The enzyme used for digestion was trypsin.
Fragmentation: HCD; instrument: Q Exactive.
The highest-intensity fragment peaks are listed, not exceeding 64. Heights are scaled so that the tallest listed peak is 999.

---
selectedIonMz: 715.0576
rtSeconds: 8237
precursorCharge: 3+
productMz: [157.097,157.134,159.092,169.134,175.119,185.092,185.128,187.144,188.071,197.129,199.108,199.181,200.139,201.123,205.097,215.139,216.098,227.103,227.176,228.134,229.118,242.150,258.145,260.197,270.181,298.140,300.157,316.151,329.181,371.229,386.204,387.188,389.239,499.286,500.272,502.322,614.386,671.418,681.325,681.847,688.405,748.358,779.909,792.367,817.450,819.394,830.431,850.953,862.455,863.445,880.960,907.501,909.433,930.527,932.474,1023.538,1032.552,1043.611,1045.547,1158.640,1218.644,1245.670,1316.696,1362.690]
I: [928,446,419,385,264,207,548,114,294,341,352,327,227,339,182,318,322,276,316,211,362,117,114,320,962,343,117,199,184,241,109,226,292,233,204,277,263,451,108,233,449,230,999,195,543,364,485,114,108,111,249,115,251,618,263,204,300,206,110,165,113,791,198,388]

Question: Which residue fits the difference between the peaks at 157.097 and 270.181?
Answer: The residue matching the gap of 113.084 is leucine or isoleucine (L/I), residue mass 113.084.

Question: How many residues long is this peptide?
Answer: Number of residues: 19.

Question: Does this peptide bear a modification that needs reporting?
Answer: Yes. The peptide carries the following: carbamylation on the N-terminus.

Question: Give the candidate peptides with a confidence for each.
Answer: (carb)-LLLTTPVSGWGLDTEKLEK
Chance of being right: 85%
Lower-ranked matches: n/a

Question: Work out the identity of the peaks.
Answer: 157.097: b(1), 159.092: W immonium, 258.145: y(2)-H2O, 270.181: b(2), 300.157: internal TTP, 371.229: y(3)-H2O, 387.188: internal GLDT, 389.239: y(3), 500.272: internal EKLE, 681.847: y(12)++, 779.909: y(14)++, 830.431: y(15)++, 862.455: y(7), 880.960: y(16)++, 1032.552: y(9), 1218.644: y(10), 1362.690: y(12)